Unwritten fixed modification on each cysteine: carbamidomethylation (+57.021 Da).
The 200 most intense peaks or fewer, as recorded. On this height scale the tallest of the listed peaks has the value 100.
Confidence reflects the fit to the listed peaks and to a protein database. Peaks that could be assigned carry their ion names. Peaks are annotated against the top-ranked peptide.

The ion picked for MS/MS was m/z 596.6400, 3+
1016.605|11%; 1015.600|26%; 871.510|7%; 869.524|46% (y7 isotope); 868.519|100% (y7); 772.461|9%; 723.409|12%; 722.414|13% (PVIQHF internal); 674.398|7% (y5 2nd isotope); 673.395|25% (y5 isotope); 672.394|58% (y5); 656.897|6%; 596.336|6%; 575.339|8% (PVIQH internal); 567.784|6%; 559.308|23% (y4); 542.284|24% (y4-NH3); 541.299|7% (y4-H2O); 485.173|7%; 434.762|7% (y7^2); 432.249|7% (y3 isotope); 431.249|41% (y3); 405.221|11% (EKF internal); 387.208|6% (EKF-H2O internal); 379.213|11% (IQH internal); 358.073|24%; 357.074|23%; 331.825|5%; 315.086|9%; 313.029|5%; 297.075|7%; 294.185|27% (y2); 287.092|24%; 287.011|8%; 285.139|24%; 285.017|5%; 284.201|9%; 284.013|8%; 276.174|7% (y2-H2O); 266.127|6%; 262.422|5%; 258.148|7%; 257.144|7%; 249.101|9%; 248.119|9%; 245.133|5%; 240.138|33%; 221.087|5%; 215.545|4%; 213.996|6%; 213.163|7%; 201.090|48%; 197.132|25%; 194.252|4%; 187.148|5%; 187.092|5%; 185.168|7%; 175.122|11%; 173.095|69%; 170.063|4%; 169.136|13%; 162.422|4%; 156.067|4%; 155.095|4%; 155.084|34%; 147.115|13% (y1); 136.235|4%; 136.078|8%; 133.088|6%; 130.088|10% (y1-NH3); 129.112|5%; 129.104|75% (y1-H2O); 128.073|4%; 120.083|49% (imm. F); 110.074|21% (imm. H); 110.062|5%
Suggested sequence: [Acetyl]-AECLEKFPVIQHFK - 0.90
Mods: acetylation on the N-terminus
Formula: C83H126N20O22S
Monoisotopic mass: 1786.9076 Da
Precursor error: -5.3 ppm
Matched intensity: 49%
Stretches of unproven order: A1-F7, P8-V9

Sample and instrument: The sample material stems from Homo sapiens. enzyme=trypsin. The method of fragmentation was HCD.